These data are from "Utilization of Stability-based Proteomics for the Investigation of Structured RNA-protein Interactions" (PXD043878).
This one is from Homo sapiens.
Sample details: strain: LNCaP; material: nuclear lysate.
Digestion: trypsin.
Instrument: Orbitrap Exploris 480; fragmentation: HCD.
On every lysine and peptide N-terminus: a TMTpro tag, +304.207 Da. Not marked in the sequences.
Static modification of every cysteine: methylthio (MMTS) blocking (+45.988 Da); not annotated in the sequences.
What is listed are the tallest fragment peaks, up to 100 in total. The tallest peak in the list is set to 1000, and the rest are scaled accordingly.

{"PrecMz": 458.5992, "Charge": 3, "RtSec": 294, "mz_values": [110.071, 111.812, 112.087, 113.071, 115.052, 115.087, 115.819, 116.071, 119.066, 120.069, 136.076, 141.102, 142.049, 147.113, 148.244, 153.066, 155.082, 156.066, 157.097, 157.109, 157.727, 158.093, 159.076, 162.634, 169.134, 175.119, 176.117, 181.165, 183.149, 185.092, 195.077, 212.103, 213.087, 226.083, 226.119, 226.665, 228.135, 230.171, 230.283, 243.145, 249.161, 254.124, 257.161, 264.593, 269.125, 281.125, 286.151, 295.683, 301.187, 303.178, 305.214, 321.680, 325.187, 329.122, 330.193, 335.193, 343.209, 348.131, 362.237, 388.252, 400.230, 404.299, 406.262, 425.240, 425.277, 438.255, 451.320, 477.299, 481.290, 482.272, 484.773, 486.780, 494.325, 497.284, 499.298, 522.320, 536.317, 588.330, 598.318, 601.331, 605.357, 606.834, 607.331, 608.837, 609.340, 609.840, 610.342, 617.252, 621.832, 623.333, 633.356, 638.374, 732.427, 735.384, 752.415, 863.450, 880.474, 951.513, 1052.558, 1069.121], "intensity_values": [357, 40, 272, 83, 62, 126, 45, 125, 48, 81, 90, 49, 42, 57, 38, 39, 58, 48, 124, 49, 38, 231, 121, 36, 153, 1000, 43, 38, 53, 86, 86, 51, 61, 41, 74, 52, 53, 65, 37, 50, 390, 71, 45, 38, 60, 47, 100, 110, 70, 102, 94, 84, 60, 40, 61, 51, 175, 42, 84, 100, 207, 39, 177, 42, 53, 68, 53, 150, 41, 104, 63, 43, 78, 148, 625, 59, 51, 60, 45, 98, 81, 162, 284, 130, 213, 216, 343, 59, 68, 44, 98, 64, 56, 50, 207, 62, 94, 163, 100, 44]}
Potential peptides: {"TAQNRPVQR": "confident"}
Modified residues: only the fixed ones
Molecular formula: C51[13C]7H101N19[15N]2O17
Calculated monoisotopic mass: 1372.7860 Da
Precursor mass error: -7.4 ppm
Share of listed intensity explained: 36%
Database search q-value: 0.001
Source protein: Homeobox protein PKNOX1 (PKNOX1, P55347)
Protein positions: 336-344
Taxon: Homo sapiens
Order taken from the database: N4-R5
Ions assigned:
Imm-R-NH3 112.087
y(1)-H2O+ 157.109
y(1)-NH3+ 158.093
y(1)+ 175.119
y(2)-NH3+ 286.151
y(2)+ 303.178
intact tag 305.214
PVQ internal 325.187
b(1)+ 406.262
b(5)++ 438.255
b(2)+ 477.299
y(4)-H2O+ 481.290
y(4)-NH3+ 482.272
y(8)++ 484.773
b(6)++ 486.780
y(4)+ 499.298
b(7)++ 536.317
b(3)-NH3+ 588.330
b(3)+ 605.357
y(5)-NH3+ 638.374
y(6)-NH3+ 752.415
y(7)-NH3+ 880.474
y(8)-NH3+ 951.513